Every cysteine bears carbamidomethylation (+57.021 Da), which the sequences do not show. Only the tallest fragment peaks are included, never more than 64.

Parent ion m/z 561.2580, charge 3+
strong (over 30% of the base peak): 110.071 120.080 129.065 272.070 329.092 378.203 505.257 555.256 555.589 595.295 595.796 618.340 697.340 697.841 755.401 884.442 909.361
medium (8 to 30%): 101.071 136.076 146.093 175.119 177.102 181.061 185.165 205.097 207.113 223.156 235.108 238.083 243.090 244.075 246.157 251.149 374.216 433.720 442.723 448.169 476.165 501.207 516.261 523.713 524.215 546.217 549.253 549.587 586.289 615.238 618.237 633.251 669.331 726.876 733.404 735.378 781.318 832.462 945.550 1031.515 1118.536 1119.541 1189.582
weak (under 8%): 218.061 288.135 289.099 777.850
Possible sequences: {"QCGFASFEHLMQAR": 0.99}
Modified residues: only the fixed ones; Chemical formula: C72H108N22O21S2; Calculated mass: 1680.7501 Da; Mass error: +1.2 ppm; Explained intensity: 80%; Backbone bonds with an ion: 11 of 13; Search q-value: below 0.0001; Source protein: Translocation protein SEC62 (TGME49_293570, S8GVG0); Precursor neutral mass: 1680.752 Da; Residues whose order the peaks leave open: Q1-C2, G3-F4
Interpreted peaks: a(1) 101.071, imm H 110.071, imm F 120.080, y(1) 175.119, GF-CO internal 177.102, GF internal 205.097, SF-CO internal 207.113, CG internal 218.061, HL-CO internal 223.156, SF internal 235.108, y(2) 246.157, HL internal 251.149, b(2)-NH3 272.070, b(2) 289.099, b(3)-NH3 329.092, y(3) 374.216, y(6)^2+ 378.203, y(7)-H2O^2+ 433.720, y(7)^2+ 442.723, b(4)-NH3 476.165, SFEH internal 501.207, y(4) 505.257, y(8)^2+ 516.261, b(9)-H2O^2+ 523.713, b(9)-H2O^2+ isotope 524.215, b(5)-H2O 546.217, parent-H2O^3+ 555.256, parent-NH3^3+ 555.589, y(10)-H2O^2+ 586.289, y(10)^2+ 595.295, y(10)^2+ isotope 595.796, y(5) 618.340, b(6)-H2O 633.251, y(12)^2+ 697.340, y(12)^2+ isotope 697.841, y(6) 755.401, y(7) 884.442, b(8)-H2O 909.361, y(8) 1031.515, y(9) 1118.536, y(9) isotope 1119.541, y(10) 1189.582

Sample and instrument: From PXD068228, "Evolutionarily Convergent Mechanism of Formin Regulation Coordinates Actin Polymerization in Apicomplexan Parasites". Sample species: Toxoplasma gondii ME49. enzyme=trypsin. Measurements were performed with Orbitrap Eclipse as the instrument.